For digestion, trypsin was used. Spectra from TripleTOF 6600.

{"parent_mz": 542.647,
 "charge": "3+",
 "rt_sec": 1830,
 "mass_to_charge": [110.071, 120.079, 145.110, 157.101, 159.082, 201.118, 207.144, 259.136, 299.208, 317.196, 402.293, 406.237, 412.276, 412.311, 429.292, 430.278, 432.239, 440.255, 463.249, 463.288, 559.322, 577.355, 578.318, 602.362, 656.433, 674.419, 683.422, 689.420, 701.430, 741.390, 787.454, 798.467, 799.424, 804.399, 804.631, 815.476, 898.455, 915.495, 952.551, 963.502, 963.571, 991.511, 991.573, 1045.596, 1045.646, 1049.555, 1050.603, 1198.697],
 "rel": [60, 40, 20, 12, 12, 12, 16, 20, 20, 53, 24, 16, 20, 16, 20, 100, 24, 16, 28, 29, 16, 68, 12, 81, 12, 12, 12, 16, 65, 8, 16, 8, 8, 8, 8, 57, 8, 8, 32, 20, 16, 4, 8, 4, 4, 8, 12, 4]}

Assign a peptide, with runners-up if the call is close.
(itraq4)-ATIFPHNVGLGVTR [99%]

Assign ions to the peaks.
430.278 = b_3, 602.362 = y_6, 577.355 = b_4, 701.430 = y_7, 110.071 = Imm-H, 815.476 = y_8, 317.196 = b_2, 120.079 = Imm-F, 952.551 = y_9, 463.249 = b_7^2, 145.110 = whole tag, 259.136 = y_2-17, 406.237 = b_6^2, 683.422 = y_7-18

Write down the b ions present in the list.
b2, b3, b4, b6 and b7.

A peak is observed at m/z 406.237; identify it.
m/z 406.237: b_6^2, the first 6 residues (ATIFPH), charge 2+.

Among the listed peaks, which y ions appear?
y6, y7, y8 and y9.

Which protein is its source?
beta-glucosidase (COLO4_25348, A0A1R3I3A7), residues 129 to 142.